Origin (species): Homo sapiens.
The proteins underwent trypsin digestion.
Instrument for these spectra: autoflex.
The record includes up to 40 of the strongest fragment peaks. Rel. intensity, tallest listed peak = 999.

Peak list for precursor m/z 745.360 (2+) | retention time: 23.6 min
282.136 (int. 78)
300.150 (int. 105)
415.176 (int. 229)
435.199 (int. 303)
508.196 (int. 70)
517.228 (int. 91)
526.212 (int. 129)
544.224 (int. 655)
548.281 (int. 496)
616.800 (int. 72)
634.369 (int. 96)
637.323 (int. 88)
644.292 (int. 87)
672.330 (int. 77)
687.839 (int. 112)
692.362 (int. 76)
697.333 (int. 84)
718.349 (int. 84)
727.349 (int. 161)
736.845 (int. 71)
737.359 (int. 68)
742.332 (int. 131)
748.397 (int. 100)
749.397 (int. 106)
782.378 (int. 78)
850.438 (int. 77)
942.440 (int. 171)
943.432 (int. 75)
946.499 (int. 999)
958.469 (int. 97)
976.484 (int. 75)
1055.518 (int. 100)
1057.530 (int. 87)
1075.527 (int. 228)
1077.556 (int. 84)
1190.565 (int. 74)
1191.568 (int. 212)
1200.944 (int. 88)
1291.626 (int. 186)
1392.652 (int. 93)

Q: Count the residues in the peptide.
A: A total of 13 residues.

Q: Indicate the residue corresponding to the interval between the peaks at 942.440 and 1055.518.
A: Measured gap 113.078 versus residue mass 113.084: a match to leucine or isoleucine (L/I).

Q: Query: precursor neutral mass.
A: Computed: 1488.705 Da. Method: (m/z − 1.00728) × 2.

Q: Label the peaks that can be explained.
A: 300.150 (b3), 415.176 (b4), 435.199 (y3), 526.212 (b5-H2O), 544.224 (b5), 548.281 (y4), 672.330 (PTTVIC(cam) internal), 687.839 (y12-H2O^2+), 736.845 (prec-NH3^2+), 742.332 (b7), 748.397 (y6), 942.440 (b9), 946.499 (y8), 1055.518 (b10), 1057.530 (y9-H2O), 1075.527 (y9), 1190.565 (y10), 1291.626 (y11), 1392.652 (y12)

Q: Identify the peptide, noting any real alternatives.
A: PTTDEPTTVIC(cam)QK (prob. 0.99)

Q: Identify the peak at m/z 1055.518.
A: m/z 1055.518 corresponds to b10, i.e. the first 10 residues (PTTDEPTTVI), charge 1+.